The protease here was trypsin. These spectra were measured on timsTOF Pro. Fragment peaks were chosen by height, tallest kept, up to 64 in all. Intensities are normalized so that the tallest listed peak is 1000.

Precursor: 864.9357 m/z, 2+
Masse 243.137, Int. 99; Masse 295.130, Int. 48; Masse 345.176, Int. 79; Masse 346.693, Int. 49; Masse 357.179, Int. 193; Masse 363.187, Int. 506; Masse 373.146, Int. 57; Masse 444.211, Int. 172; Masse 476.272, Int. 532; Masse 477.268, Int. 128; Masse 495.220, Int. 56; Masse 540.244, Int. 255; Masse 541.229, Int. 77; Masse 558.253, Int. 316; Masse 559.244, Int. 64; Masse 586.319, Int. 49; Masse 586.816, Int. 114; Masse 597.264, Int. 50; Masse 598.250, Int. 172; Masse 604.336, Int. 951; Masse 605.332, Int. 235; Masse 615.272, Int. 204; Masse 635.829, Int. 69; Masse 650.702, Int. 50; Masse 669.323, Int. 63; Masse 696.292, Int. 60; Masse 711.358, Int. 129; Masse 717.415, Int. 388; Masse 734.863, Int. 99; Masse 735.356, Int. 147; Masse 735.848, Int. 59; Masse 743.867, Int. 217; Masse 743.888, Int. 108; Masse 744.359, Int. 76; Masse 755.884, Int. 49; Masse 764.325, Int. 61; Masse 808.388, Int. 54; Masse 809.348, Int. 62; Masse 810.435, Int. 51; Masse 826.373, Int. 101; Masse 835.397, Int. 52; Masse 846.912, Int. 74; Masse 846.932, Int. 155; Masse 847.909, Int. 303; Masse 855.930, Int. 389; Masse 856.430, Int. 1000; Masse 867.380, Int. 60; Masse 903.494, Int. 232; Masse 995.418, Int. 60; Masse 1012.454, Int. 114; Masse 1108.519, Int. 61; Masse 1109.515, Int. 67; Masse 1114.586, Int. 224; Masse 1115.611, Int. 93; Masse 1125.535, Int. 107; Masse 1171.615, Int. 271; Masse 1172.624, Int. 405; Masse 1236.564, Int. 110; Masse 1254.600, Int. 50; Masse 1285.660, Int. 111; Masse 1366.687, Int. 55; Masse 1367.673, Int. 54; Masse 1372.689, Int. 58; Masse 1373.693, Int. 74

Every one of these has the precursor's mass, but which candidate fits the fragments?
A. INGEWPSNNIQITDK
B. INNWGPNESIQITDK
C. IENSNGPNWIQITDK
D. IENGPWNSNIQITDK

(C)
Matches (b and y ions) = 8 for A, 8 for B, 21 for C and 12 for D.

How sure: secure
Labelled peaks: 363.187 is y3, 476.272 is y4, 604.336 is y5, 717.415 is y6, 903.494 is y7, 1114.586 is y9, 1171.615 is y10, 586.319 is y10++, 1285.660 is y11, 1372.689 is y12, 743.867 is y13++, 808.388 is y14++, 243.137 is b2, 357.179 is b3, 444.211 is b4, 558.253 is b5, 615.272 is b6, 826.373 is b8, 1012.454 is b9, 1125.535 is b10, 1366.687 is b12, 345.176 is y3-H2O, 734.863 is y13-H2O++, 735.356 is y13-NH3++, 540.244 is b5-H2O, 541.229 is b5-NH3, 597.264 is b6-H2O, 598.250 is b6-NH3, 809.348 is b8-NH3, 995.418 is b9-NH3, 1108.519 is b10-NH3, 1236.564 is b11-NH3, 855.930 is prec-H2O++, 856.430 is prec-NH3++, 373.146 is int(NSNG), 1109.515 is b10-NH3 iso1, 1373.693 is y12 iso1